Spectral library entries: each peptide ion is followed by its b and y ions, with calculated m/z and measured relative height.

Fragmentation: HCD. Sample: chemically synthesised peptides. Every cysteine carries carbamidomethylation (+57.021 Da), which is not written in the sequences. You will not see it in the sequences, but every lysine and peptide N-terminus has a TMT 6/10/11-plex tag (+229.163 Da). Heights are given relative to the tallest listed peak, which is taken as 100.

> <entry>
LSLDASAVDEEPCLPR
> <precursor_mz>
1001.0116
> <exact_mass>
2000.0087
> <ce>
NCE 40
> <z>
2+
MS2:
picco 175.119 int. 22 = y1
picco 272.172 int. 34 = y2
picco 343.254 int. 50 = b1
picco 385.256 int. 10 = y3
picco 430.286 int. 49 = b2
picco 543.370 int. 16 = b3
picco 545.286 int. 5 = y4
picco 642.339 int. 100 = y5
picco 658.397 int. 76 = b4
picco 729.434 int. 20 = b5
picco 771.382 int. 21 = y6
picco 816.466 int. 30 = b6
picco 887.504 int. 27 = b7
picco 900.424 int. 57 = y7
picco 986.572 int. 13 = b8
picco 1015.451 int. 10 = y8
picco 1101.599 int. 24 = b9
picco 1114.520 int. 5 = y9
picco 1185.557 int. 4 = y10
picco 1230.641 int. 12 = b10
picco 1272.589 int. 6 = y11
picco 1343.626 int. 28 = y12
picco 1359.684 int. 8 = b11
picco 1458.653 int. 6 = y13
picco 1571.737 int. 2 = y14
picco 1658.769 int. 6 = y15
//

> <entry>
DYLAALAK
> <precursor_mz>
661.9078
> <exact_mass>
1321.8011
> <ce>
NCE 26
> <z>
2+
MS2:
picco 345.197 int. 56 = b1
picco 376.276 int. 79 = y1
picco 447.313 int. 84 = y2
picco 508.260 int. 59 = b2
picco 560.397 int. 68 = y3
picco 621.345 int. 83 = b3
picco 631.434 int. 42 = y4
picco 692.382 int. 65 = b4
picco 702.471 int. 100 = y5
picco 763.419 int. 70 = b5
picco 815.555 int. 48 = y6
picco 876.503 int. 59 = b6
picco 947.540 int. 31 = b7
picco 978.619 int. 53 = y7
//

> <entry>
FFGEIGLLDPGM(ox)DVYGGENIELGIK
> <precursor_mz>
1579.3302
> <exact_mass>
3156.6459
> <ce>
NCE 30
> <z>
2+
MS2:
picco 376.276 int. 14 = y1
picco 377.239 int. 4 = b1
picco 489.360 int. 3 = y2
picco 524.307 int. 4 = b2
picco 546.381 int. 13 = y3
picco 581.328 int. 2 = b3
picco 659.465 int. 8 = y4
picco 710.371 int. 14 = b4
picco 788.508 int. 7 = y5
picco 823.455 int. 14 = b5
picco 880.477 int. 10 = b6
picco 901.592 int. 2 = y6
picco 993.561 int. 15 = b7
picco 1015.635 int. 6 = y7
picco 1106.645 int. 18 = b8
picco 1144.677 int. 2 = y8
picco 1201.699 int. 3 = y9
picco 1221.672 int. 100 = b9
picco 1258.720 int. 8 = y10
picco 1421.784 int. 5 = y11
picco 1520.852 int. 4 = y12
picco 1635.879 int. 2 = y13
picco 1637.808 int. 2 = b13
picco 1936.989 int. 9 = y16
//

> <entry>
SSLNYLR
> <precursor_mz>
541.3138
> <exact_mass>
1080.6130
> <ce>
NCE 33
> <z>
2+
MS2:
picco 175.119 int. 100 = y1
picco 288.203 int. 4 = y2
picco 317.202 int. 13 = b1
picco 404.234 int. 13 = b2
picco 517.318 int. 17 = b3
picco 631.361 int. 65 = b4
picco 765.425 int. 9 = y6
picco 794.425 int. 48 = b5
picco 907.509 int. 17 = b6
//

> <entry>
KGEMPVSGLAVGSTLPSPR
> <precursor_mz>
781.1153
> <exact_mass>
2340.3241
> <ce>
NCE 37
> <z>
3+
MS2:
picco 175.119 int. 7 = y1
picco 272.172 int. 8 = y2
picco 294.218 int. 3 = b1^2+
picco 322.728 int. 3 = b2^2+
picco 359.204 int. 3 = y3
picco 387.250 int. 62 = b3^2+
picco 452.770 int. 60 = b4^2+
picco 456.257 int. 28 = y4
picco 457.259 int. 5 = y9^2+
picco 501.296 int. 43 = b5^2+
picco 550.831 int. 44 = b6^2+
picco 569.341 int. 9 = y5
picco 587.428 int. 6 = b1
picco 594.347 int. 35 = b7^2+
picco 622.857 int. 100 = b8^2+
picco 644.450 int. 2 = b2
picco 670.388 int. 10 = y6
picco 679.399 int. 57 = b9^2+
picco 714.918 int. 57 = b10^2+
picco 757.420 int. 12 = y7
picco 764.452 int. 10 = b11^2+
picco 773.492 int. 21 = b3
picco 792.963 int. 6 = b12^2+
picco 814.442 int. 65 = y8
picco 836.479 int. 3 = b13^2+
picco 887.003 int. 1 = b14^2+
picco 904.533 int. 22 = b4
picco 913.510 int. 35 = y9
picco 943.545 int. 2 = b15^2+
picco 984.547 int. 39 = y10
picco 1001.585 int. 2 = b5
picco 1084.114 int. 2 = b18^2+
picco 1097.631 int. 9 = y11
picco 1100.654 int. 4 = b6
picco 1154.653 int. 16 = y12
picco 1187.686 int. 3 = b7
picco 1241.685 int. 28 = y13
picco 1340.753 int. 6 = y14
picco 1357.791 int. 2 = b9
picco 1428.828 int. 2 = b10
picco 1437.806 int. 12 = y15
picco 1568.846 int. 2 = y16
//

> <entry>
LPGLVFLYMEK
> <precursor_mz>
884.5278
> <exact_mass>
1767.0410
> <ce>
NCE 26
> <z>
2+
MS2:
picco 343.254 int. 100 = b1
picco 376.276 int. 12 = y1
picco 505.318 int. 6 = y2
picco 610.413 int. 6 = b4
picco 636.359 int. 6 = y3
picco 709.481 int. 12 = b5
picco 713.404 int. 29 = y10^2+
picco 799.422 int. 12 = y4
picco 912.506 int. 6 = y5
picco 969.633 int. 6 = b7
picco 1059.575 int. 12 = y6
picco 1158.643 int. 6 = y7
picco 1425.801 int. 65 = y10
//

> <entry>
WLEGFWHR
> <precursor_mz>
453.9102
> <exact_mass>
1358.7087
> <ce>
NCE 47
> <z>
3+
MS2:
picco 156.593 int. 6 = y2^2+
picco 175.119 int. 84 = y1
picco 312.178 int. 44 = y2
picco 416.250 int. 100 = b1
picco 498.257 int. 25 = y3
picco 529.334 int. 30 = b2
picco 645.326 int. 3 = y4
picco 658.376 int. 14 = b3
picco 702.347 int. 6 = y5
picco 715.398 int. 7 = b4
//

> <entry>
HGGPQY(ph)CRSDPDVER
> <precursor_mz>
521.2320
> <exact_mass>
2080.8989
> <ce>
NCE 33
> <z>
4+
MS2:
picco 175.119 int. 17 = y1
picco 184.118 int. 15 = b1^2+
picco 212.629 int. 19 = b2^2+
picco 241.140 int. 30 = b3^2+
picco 289.666 int. 5 = b4^2+
picco 304.162 int. 4 = y2
picco 308.158 int. 13 = y5^2+
picco 353.695 int. 23 = b5^2+
picco 367.229 int. 24 = b1
picco 403.230 int. 27 = y3
picco 422.520 int. 2 = b8^3+
picco 424.251 int. 13 = b2
picco 451.530 int. 2 = b9^3+
picco 475.210 int. 6 = b6^2+
picco 481.272 int. 98 = b3
picco 487.239 int. 2 = y8^2+
picco 489.873 int. 91 = b10^3+
picco 518.257 int. 8 = y4
picco 522.224 int. 2 = b11^3+
picco 534.552 int. 78 = y12^3+
picco 553.559 int. 6 = y13^3+
picco 555.225 int. 2 = b7^2+
picco 560.566 int. 12 = b12^3+
picco 567.254 int. 16 = y9^2+
picco 572.566 int. 3 = y14^3+
picco 615.310 int. 100 = y5
picco 688.769 int. 48 = y10^2+
picco 706.383 int. 3 = b5
picco 730.337 int. 2 = y6
picco 734.306 int. 12 = b10^2+
picco 752.798 int. 17 = y11^2+
picco 801.324 int. 15 = y12^2+
picco 817.369 int. 2 = y7
picco 829.835 int. 2 = y13^2+
picco 840.345 int. 9 = b12^2+
picco 858.346 int. 3 = y14^2+
picco 889.880 int. 2 = b13^2+
//

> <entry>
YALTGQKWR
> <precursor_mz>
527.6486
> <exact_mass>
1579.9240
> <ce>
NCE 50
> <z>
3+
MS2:
picco 175.119 int. 61 = y1
picco 361.198 int. 11 = y2
picco 393.234 int. 76 = b1
picco 452.272 int. 1 = y5^2+
picco 464.271 int. 100 = b2
picco 502.796 int. 2 = y6^2+
picco 577.355 int. 33 = b3
picco 594.856 int. 1 = y8^2+
picco 678.402 int. 10 = b4
picco 718.456 int. 2 = y3
picco 735.424 int. 8 = b5
picco 863.482 int. 6 = b6
picco 903.536 int. 4 = y5
picco 1004.584 int. 7 = y6
picco 1117.668 int. 3 = y7
picco 1188.705 int. 4 = y8
//

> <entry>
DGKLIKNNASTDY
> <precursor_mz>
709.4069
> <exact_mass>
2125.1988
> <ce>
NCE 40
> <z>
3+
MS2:
picco 182.081 int. 42 = y1
picco 297.108 int. 28 = y2
picco 345.197 int. 100 = b1
picco 380.242 int. 21 = b3^2+
picco 398.156 int. 4 = y3
picco 402.219 int. 8 = b2
picco 436.784 int. 38 = b4^2+
picco 493.326 int. 31 = b5^2+
picco 671.955 int. 10 = b6^2+
picco 728.976 int. 25 = b7^2+
picco 759.477 int. 20 = b3
picco 785.998 int. 18 = b8^2+
picco 821.516 int. 6 = b9^2+
picco 872.561 int. 15 = b4
picco 891.512 int. 10 = y12^2+
picco 1141.569 int. 7 = y8
picco 1254.653 int. 4 = y9
//

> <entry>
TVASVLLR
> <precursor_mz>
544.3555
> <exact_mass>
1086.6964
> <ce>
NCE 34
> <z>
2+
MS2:
picco 175.119 int. 100 = y1
picco 288.203 int. 5 = y2
picco 331.218 int. 27 = b1
picco 401.287 int. 3 = y3
picco 430.286 int. 13 = b2
picco 500.355 int. 2 = y4
picco 501.323 int. 11 = b3
picco 587.388 int. 8 = y5
picco 588.355 int. 28 = b4
picco 658.425 int. 16 = y6
picco 687.424 int. 53 = b5
picco 757.493 int. 19 = y7
picco 800.508 int. 51 = b6
picco 913.592 int. 15 = b7
//

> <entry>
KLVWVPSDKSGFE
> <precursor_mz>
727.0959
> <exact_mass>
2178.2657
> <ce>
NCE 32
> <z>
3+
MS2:
picco 294.218 int. 4 = b1^2+
picco 350.760 int. 12 = b2^2+
picco 400.294 int. 49 = b3^2+
picco 493.334 int. 84 = b4^2+
picco 542.868 int. 100 = b5^2+
picco 548.280 int. 32 = y8^2+
picco 587.428 int. 2 = b1
picco 597.814 int. 3 = y9^2+
picco 692.424 int. 9 = b8^2+
picco 700.512 int. 3 = b2
picco 796.440 int. 10 = y5
picco 799.581 int. 7 = b3
picco 911.467 int. 3 = y6
picco 985.660 int. 8 = b4
picco 998.499 int. 6 = y7
picco 1084.728 int. 11 = b5
picco 1095.552 int. 55 = y8
picco 1194.620 int. 6 = y9
picco 1380.700 int. 5 = y10
//

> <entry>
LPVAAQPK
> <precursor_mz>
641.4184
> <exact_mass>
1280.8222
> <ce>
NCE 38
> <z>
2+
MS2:
picco 343.254 int. 74 = b1
picco 376.276 int. 14 = y1
picco 440.307 int. 5 = b2
picco 470.295 int. 3 = y7^2+
picco 473.328 int. 100 = y2
picco 539.375 int. 8 = b3
picco 601.387 int. 8 = y3
picco 610.413 int. 9 = b4
picco 672.424 int. 9 = y4
picco 681.450 int. 9 = b5
picco 743.461 int. 11 = y5
picco 809.508 int. 9 = b6
picco 842.530 int. 3 = y6
picco 939.582 int. 28 = y7
//

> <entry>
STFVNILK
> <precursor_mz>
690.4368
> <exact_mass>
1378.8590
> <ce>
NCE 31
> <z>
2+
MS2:
picco 317.202 int. 39 = b1
picco 376.276 int. 100 = y1
picco 418.250 int. 35 = b2
picco 489.360 int. 71 = y2
picco 565.318 int. 52 = b3
picco 602.444 int. 35 = y3
picco 664.387 int. 67 = b4
picco 716.487 int. 85 = y4
picco 778.430 int. 60 = b5
picco 815.555 int. 52 = y5
picco 891.514 int. 64 = b6
picco 962.624 int. 39 = y6
picco 1004.598 int. 58 = b7
picco 1063.671 int. 48 = y7
//